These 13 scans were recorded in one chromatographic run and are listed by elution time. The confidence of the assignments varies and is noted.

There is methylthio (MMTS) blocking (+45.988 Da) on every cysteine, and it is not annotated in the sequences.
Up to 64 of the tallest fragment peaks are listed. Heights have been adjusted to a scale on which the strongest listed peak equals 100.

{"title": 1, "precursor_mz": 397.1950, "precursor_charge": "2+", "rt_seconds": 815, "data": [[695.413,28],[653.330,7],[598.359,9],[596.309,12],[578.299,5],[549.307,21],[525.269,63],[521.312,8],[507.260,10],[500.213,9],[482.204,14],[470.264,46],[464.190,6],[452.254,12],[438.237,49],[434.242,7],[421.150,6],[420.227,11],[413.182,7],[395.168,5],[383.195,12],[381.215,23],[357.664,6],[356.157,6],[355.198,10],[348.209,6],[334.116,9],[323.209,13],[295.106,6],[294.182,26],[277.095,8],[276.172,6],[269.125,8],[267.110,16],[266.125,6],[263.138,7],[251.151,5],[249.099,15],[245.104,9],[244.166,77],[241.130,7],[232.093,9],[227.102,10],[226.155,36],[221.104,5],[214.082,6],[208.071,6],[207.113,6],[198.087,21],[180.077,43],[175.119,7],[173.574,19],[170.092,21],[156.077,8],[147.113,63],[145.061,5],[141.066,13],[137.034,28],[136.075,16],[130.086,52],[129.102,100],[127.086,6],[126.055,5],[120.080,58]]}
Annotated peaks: nothing assigned
Ranking: unknown

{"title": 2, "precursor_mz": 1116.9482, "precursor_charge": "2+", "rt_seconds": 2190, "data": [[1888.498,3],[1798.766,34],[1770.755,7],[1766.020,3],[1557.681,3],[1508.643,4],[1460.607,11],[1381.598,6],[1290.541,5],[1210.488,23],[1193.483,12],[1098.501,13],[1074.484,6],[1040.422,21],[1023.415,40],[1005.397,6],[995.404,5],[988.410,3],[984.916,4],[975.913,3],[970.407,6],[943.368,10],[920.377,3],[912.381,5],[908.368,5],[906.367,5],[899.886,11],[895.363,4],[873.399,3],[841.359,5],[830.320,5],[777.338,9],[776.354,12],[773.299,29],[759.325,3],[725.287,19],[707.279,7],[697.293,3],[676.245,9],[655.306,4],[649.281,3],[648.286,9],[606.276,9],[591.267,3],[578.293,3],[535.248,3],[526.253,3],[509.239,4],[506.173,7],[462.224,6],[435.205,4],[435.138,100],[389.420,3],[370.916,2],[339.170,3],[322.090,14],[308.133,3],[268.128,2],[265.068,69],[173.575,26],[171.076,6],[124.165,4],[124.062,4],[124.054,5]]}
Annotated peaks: nothing assigned
Ranking: unassigned

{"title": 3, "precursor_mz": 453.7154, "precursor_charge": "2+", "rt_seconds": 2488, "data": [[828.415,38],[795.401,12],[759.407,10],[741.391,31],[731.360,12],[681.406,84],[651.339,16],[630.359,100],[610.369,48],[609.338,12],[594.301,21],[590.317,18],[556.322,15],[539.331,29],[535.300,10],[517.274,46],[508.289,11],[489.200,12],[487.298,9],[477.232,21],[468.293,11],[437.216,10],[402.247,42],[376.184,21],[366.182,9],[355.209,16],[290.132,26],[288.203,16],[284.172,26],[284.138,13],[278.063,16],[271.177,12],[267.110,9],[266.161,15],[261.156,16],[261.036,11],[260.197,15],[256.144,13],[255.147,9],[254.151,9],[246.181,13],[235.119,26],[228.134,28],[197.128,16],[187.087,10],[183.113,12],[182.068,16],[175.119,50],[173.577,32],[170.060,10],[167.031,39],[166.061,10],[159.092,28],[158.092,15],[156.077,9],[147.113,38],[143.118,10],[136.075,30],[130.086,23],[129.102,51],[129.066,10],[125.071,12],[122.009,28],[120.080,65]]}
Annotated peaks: nothing assigned
Ranking: no peptide assigned

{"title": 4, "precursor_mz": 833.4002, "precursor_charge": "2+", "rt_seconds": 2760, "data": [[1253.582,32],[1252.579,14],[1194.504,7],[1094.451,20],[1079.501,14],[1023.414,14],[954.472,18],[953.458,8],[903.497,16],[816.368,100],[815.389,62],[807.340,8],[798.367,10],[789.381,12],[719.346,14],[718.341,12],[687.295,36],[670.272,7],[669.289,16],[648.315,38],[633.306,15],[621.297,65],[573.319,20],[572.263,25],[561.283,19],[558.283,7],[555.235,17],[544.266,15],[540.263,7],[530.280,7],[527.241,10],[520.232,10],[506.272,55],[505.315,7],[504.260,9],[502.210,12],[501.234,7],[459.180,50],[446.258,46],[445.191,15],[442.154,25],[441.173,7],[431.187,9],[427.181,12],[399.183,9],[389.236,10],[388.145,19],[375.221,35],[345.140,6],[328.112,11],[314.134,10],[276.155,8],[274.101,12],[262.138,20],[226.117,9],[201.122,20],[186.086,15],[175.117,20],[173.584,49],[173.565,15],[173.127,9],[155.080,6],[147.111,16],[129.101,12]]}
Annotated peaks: nothing assigned
Ranking: none found

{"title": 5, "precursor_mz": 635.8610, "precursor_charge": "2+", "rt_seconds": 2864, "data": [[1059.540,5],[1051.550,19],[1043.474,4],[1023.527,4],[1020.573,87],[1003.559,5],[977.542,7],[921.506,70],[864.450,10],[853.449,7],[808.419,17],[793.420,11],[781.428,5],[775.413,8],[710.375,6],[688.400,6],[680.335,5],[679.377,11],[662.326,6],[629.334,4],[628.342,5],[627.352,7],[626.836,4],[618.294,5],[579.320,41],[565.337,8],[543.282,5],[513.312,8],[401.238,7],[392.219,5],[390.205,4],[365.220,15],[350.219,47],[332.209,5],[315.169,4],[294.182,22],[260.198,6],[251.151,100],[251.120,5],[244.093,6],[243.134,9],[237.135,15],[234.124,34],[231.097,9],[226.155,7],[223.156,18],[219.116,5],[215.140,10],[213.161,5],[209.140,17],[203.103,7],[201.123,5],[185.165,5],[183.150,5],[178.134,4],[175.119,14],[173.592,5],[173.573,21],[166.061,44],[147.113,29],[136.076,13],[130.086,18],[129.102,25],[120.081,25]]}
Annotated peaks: nothing assigned
Ranking: unidentified

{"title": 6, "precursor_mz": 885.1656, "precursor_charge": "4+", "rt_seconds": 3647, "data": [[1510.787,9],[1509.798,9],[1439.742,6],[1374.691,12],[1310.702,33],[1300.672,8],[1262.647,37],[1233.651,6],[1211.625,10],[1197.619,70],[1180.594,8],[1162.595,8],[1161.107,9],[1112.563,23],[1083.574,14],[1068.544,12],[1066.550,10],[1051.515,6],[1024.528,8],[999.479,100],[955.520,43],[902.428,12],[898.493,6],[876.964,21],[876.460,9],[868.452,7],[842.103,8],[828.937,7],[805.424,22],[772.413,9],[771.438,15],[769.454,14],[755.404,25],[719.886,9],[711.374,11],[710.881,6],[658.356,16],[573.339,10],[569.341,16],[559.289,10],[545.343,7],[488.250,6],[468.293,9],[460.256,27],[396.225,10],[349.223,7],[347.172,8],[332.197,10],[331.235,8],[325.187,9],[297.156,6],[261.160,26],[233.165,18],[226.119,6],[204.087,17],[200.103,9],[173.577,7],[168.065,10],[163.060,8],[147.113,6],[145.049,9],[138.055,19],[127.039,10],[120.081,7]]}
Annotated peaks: nothing assigned
Ranking: unknown
Seems to contain ions of: APQVYVLPPPAEEMTK/2 at m/z 885.46, with 147.113 (y1) | 297.156 (b3) | 396.225 (b4) | 559.289 (b5) | 658.356 (b6) | 771.438 (b7) | 902.428 (y8) | 999.479 (y9) | 1112.563 (y10) | 1374.691 (y12)

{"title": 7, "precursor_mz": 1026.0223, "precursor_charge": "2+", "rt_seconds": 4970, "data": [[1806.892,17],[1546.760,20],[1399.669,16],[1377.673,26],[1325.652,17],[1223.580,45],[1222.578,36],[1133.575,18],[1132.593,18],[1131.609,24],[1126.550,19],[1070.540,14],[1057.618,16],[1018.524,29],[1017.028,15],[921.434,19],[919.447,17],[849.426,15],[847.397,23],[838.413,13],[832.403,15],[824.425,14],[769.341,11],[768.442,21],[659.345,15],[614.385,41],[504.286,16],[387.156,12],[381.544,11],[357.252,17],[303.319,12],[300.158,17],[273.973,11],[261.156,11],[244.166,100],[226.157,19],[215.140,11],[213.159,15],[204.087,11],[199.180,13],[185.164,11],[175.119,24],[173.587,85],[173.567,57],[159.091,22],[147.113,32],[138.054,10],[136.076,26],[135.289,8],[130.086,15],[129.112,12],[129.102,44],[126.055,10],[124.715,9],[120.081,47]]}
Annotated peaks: 147.113 (y1) | 244.166 (y2) | 357.252 (y3) | 919.447 (y8) | 1133.575 (y10) | 1546.760 (y14) | 504.286 (b4) | 1018.524 (b9) | 1131.609 (b10) | 659.345 (b12++) | 847.397 (b15++) | 1806.892 (b16) | 129.102 (y1-H2O) | 130.086 (y1-NH3) | 226.157 (y2-H2O) | 1017.028 (prec-NH3++) | 300.158 (int(LAD)) | 120.081 (immonium F)
Ranking:
1) KFLDGNELTLADCNLLPK at M+1 (90%)

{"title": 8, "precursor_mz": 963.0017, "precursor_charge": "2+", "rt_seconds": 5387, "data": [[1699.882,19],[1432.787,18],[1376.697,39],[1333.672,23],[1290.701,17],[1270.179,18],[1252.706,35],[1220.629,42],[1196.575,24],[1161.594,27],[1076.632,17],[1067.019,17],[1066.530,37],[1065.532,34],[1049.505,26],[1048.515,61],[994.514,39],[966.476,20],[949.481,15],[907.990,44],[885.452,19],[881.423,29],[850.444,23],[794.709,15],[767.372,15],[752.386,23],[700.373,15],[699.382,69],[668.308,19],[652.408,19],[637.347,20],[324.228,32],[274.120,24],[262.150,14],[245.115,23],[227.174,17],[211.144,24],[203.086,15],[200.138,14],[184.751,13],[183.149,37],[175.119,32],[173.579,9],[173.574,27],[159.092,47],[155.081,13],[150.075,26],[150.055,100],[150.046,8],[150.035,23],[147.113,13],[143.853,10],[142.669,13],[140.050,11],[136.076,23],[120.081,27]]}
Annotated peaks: nothing assigned
Ranking: no reliable match

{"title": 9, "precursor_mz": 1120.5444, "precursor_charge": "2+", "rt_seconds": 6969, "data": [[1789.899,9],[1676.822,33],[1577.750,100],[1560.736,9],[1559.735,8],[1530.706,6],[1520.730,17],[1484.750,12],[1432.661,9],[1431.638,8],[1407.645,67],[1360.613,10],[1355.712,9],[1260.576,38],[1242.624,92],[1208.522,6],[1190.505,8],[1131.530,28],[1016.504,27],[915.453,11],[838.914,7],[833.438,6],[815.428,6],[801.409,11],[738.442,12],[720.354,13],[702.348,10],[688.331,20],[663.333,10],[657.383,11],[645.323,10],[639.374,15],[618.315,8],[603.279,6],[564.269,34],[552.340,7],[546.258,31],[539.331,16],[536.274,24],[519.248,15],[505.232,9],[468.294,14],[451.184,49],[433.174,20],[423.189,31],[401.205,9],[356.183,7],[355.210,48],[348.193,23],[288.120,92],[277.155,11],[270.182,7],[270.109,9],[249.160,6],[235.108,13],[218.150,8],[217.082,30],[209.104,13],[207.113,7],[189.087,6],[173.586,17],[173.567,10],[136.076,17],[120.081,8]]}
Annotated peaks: nothing assigned
Ranking: not identified

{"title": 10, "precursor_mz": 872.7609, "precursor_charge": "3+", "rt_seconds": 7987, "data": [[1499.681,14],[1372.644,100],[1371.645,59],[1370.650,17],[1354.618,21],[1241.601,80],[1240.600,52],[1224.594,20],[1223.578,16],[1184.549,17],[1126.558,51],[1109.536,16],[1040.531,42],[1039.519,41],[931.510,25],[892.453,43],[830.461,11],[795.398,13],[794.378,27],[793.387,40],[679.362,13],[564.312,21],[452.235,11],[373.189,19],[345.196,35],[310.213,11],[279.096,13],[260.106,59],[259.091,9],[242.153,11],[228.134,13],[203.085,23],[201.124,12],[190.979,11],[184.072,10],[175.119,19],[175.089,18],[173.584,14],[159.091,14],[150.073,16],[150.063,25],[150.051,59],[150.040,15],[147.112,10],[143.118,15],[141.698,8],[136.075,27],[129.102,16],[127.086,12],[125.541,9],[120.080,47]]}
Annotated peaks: nothing assigned
Ranking: unknown

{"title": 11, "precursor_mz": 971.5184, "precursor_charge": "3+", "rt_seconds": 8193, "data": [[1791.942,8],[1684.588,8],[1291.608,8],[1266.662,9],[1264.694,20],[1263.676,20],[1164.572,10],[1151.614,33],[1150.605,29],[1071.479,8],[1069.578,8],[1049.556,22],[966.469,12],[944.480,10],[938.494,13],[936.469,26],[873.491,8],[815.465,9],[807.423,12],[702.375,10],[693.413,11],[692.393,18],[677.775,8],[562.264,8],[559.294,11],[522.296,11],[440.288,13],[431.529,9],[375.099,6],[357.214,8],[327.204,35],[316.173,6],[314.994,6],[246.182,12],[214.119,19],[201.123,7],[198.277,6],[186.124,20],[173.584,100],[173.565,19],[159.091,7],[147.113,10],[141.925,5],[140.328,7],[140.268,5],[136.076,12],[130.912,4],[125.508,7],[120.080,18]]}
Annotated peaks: nothing assigned
Ranking: unknown
Seems to contain ions of: NVLIFDLGGGTFDVSILTIEDGIFEVK/3 at m/z 971.18, with 147.113 (y1) | 214.119 (b2) | 246.182 (y2) | 327.204 (b3) | 440.288 (b4) | 522.296 (y4) | 692.393 (y6) | 807.423 (y7) | 815.465 (b7) | 936.469 (y8) | 1049.556 (y9) | 1150.605 (y10) | 1263.676 (y11)

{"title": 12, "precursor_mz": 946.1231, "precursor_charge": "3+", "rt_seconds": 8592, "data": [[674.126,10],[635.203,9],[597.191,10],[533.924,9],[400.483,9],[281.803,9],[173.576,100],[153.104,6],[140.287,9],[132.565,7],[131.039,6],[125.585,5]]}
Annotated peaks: nothing assigned
Ranking: unknown

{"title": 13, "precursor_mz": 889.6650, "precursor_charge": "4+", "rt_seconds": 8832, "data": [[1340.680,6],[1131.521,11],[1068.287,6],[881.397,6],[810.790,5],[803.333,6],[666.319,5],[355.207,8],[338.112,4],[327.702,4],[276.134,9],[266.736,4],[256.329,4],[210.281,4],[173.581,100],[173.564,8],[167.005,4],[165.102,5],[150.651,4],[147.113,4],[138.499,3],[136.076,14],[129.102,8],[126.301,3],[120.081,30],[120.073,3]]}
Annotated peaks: nothing assigned
Ranking: unidentified

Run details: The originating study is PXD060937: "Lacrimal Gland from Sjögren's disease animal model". Material from Mus musculus was analysed. Lacrimal glands lysed in 8 M urea buffer, sonicated; 200 µg protein digested with trypsin/Lys-C on S-Trap; nanoLC (C18, 120 min gradient) on Orbitrap Fusion, DDA top-20 HCD, label-free quantitation. The sample: material: lacrimal gland; strain: NOR/LtJ (NOD-derived); health: Sjögren's disease model (dry eye); time: 38 weeks of age; extract: urea lysate, S-Trap tryptic digest. Digest: trypsin. MS2 spectra: HCD, acquired on Orbitrap Fusion ETD.